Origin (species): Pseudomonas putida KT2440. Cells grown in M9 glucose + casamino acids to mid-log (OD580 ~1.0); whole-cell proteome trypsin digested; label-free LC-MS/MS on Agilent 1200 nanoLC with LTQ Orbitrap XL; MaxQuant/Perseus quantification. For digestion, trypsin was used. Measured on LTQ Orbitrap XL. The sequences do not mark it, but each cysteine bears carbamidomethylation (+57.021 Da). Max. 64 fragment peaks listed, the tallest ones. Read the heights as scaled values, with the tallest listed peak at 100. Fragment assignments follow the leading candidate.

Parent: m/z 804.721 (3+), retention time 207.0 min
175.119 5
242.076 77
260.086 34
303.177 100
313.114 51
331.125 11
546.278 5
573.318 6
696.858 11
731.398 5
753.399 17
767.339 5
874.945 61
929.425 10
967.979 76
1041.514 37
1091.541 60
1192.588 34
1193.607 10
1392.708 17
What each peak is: {"175.119": "y1", "242.076": "b3-H2O", "260.086": "b3", "303.177": "y2", "313.114": "b4-H2O", "331.125": "b4", "546.278": "y9++", "696.858": "y12++", "753.399": "y13++", "767.339": "y6", "874.945": "y15++", "967.979": "y16++", "1041.514": "y17++", "1091.541": "y9", "1192.588": "y10", "1392.708": "y12"}
Call: DGSAFWNELSITPVKSDFDQR
Certainty: 99%
Modified residues: none
Elemental formula: C107H158N28O36
Intensity explained: 95%
Bonds covered: 11 of 20
Protein: Sensory box protein (PP_4629, Q88E39)
Position in protein: 89-109
Organism: Pseudomonas putida
Measured neutral mass: 2411.141 Da
Order not fixed by the main ion series: D1-S3, N7-E8, S10-I11, P13-K15, S16-D19